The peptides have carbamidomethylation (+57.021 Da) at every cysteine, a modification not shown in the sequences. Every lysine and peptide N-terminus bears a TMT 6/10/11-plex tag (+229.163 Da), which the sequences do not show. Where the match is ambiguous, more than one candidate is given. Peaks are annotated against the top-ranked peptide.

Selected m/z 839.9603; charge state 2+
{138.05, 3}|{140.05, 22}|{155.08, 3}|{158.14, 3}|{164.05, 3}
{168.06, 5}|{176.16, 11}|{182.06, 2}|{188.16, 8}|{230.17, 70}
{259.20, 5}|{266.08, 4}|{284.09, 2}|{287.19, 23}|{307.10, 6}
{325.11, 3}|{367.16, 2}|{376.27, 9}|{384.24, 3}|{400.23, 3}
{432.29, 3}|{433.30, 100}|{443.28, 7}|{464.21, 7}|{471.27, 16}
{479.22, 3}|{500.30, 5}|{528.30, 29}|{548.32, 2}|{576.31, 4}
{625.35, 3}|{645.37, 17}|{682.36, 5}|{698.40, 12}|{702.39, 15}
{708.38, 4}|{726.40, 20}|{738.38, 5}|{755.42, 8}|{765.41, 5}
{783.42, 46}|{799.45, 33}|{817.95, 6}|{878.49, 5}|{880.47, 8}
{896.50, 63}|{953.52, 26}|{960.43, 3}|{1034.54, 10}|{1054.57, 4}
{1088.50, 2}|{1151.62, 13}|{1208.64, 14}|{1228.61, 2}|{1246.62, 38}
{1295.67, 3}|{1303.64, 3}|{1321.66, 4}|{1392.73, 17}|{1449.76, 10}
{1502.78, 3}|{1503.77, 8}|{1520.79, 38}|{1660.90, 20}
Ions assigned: 376.27 (y1+) | 433.30 (y2+) | 548.32 (y3+) | 645.37 (y4+) | 702.39 (y5+) | 799.45 (y6+) | 896.50 (y7+) | 953.52 (y8+) | 1054.57 (y9+) | 1151.62 (y10+) | 576.31 (y10++) | 1208.64 (y11+) | 1295.67 (y12+) | 1392.73 (y13+) | 287.19 (b1+) | 384.24 (b2+) | 471.27 (b3+) | 528.30 (b4+) | 625.35 (b5+) | 726.40 (b6+) | 783.42 (b7+) | 880.47 (b8+) | 1034.54 (b10+) | 1246.62 (b12+) | 1303.64 (b13+) | 878.49 (y7-H2O+) | 708.38 (b6-H2O+) | 765.41 (b7-H2O+) | 1228.61 (b12-H2O+) | 259.20 (a1+) | 443.28 (a3+) | 500.30 (a4+) | 698.40 (a6+) | 755.42 (a7+) | 155.08 (internal GP) | 367.16 (internal PGPD) | 464.21 (internal PPGPD) | 230.17 (tag ion)
ID: GPSGPTGPPGPDGK, 0.99
PTMs: only the fixed ones | From protein: Fibrillar collagen NC1 domain-containing protein (NEMVEDRAFT_v1g205652, A7S288) | Location: 488-501 | Organism: Nematostella vectensis

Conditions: The sample was prepared from Nematostella vectensis. Enzyme: trypsin. Spectra were acquired on Q Exactive.